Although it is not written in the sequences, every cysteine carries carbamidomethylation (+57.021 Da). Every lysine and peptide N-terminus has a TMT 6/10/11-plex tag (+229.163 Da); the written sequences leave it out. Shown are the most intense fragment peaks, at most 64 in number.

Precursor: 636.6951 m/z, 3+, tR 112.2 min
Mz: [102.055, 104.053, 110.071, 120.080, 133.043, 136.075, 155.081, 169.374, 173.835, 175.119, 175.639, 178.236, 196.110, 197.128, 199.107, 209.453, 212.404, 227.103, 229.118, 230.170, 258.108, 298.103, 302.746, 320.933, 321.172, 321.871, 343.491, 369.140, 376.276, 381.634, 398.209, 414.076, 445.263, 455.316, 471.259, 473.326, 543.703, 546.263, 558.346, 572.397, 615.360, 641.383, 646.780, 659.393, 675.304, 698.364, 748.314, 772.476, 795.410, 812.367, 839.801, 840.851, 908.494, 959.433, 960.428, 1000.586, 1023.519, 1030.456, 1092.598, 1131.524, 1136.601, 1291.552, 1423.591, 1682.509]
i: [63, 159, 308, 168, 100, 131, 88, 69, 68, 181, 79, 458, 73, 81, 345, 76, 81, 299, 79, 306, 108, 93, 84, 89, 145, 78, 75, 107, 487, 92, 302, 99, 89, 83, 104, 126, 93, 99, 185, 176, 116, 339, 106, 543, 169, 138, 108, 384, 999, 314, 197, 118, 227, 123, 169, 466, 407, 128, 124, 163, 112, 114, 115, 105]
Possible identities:
1. GASLTLIDLPGHESLR | high, 99%
Modifications: only the fixed ones
Calculated monoisotopic mass: 1907.0679 Da
Mass error: -2.3 ppm
Protein match: Signal recognition particle receptor subunit beta (SRPRB, A0ABI7XYM7)
Position in protein: 135-150
Organism: Felis catus
Stretches of unproven order: G1-S3, H12-L15
Fragment matches: {"795.410": "y7", "659.393": "b5", "1000.586": "b8", "1023.519": "y9", "772.476": "b6", "641.383": "b5-H2O", "110.071": "Imm-H", "230.170": "whole tag", "398.209": "y7(2+)", "908.494": "y8", "558.346": "b4", "175.119": "y1", "321.172": "y5(2+)", "698.364": "y6", "1136.601": "y10", "445.263": "b3", "155.081": "internal PG", "229.118": "internal ID", "102.055": "Imm-E"}

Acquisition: organism=Felis catus. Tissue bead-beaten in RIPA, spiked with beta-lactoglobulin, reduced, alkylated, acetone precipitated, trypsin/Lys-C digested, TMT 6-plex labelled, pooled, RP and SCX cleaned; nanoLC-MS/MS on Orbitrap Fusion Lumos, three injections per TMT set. Sample details: material: kidney medulla. The enzyme used for digestion was trypsin. Acquisition instrument: Orbitrap Fusion Lumos.